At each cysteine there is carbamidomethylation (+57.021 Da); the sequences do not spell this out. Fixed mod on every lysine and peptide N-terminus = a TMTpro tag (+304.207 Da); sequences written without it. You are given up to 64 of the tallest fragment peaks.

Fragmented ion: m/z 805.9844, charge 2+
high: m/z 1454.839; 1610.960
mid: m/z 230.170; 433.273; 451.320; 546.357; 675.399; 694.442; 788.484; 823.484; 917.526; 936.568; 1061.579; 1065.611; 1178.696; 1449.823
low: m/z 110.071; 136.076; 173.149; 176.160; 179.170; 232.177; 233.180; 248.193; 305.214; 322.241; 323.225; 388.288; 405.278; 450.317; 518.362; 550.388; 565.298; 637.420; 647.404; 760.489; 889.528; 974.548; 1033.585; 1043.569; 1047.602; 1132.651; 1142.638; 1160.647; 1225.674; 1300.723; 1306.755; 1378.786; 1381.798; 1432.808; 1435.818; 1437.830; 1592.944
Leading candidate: QIELEGSVK
Estimated confidence: 0.99
Precursor mass error: +0.4 ppm | Bonds covered: 8 of 8 | Source protein: Caveolae-associated protein 2 (CAVIN2, A0A9F2N561) | Neutral mass: 1609.954 Da | Order taken from the database: none
Peak assignments: 305.214 [cleaved tag], 405.278 [a1], 433.273 [b1], 451.320 [y1], 518.362 [a2], 546.357 [b2], 550.388 [y2], 637.420 [y3], 647.404 [a3], 675.399 [b3], 694.442 [y4], 760.489 [a4], 788.484 [b4], 823.484 [y5], 889.528 [a5], 917.526 [b5], 936.568 [y6], 974.548 [b6], 1033.585 [a7], 1043.569 [b7-H2O], 1047.602 [y7-H2O], 1061.579 [b7], 1065.611 [y7], 1132.651 [a8], 1142.638 [b8-H2O], 1160.647 [b8], 1178.696 [y8], 1610.960 [precursor]

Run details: The sample material stems from Python bivittatus. The sample: material: heart ventricle tissue; mixed: pooled feeding timepoints (TMT multiplex). Digestion of the proteins employed trypsin. The mass spectrometer used for acquisition was Q Exactive HF-X. Processing: isotope clusters collapsed and converted to charge 1; other peaks left as measured.